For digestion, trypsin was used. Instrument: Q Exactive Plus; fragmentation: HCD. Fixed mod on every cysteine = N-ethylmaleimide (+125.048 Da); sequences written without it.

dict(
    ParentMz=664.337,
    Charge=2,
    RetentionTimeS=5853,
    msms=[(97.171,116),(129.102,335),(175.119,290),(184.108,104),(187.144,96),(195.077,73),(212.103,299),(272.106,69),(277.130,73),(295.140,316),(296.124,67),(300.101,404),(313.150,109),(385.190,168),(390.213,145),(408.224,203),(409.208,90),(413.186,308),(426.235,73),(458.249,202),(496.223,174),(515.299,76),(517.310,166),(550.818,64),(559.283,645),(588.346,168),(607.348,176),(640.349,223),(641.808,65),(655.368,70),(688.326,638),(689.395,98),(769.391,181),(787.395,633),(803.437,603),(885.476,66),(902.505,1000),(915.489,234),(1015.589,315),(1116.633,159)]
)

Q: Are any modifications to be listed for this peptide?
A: No modification to report.

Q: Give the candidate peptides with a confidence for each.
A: {"CAIKVEPSAER": 0.99}

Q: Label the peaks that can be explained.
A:
* 175.119 = y1
* 272.106 = a2
* 300.101 = b2
* 385.190 = a3
* 413.186 = b3
* 458.249 = y8^2
* 559.283 = y5
* 640.349 = b5
* 688.326 = y6
* 769.391 = b6
* 787.395 = y7
* 915.489 = y8
Looks chimeric with: NPTIVNTAGATIR (2+, m/z 664.37): b2 212.103, b3 313.150, b4 426.235, y5 517.310, y6 588.346, y7 689.395, y8 803.437, y9 902.505, y10 1015.589, y11 1116.633